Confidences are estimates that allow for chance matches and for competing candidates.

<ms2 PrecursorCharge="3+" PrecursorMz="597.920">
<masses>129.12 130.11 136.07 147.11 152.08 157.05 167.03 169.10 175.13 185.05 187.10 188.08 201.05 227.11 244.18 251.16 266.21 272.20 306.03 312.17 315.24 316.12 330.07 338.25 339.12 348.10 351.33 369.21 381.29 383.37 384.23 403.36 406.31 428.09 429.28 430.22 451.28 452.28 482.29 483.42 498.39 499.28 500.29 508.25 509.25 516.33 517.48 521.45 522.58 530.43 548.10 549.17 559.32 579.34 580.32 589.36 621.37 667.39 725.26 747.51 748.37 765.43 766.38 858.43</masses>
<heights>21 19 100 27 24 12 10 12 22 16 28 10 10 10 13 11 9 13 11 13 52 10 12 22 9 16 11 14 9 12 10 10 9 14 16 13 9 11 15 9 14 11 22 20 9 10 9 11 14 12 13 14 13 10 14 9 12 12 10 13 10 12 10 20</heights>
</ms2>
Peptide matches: {"AEHLGLSGADS(ph)DEDPAK": "good, 85%", "AEHLGLS(ph)GADSDEDPAK": "speculative, 15%"}
Same sequence; the site is what is uncertain.
Mods: phosphorylation on S11; Explained intensity: 22%; Bonds covered: 9 of 16; Taxon: Mus musculus; Measured neutral mass: 1790.738 Da
Fragment annotation, assuming the first: 129.12: y1-H2O, 147.11: y1, 315.24: y3, 338.25: b3, 383.37: b8 2+, 430.22: y4, 451.28: b4, 508.25: b5, 559.32: y5, 621.37: b6, 765.43: b8

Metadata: Species of origin: Mus musculus. Instrument for these spectra: Orbitrap Fusion Lumos. Fragments were measured at unit resolution, so match them within 0.5 m/z.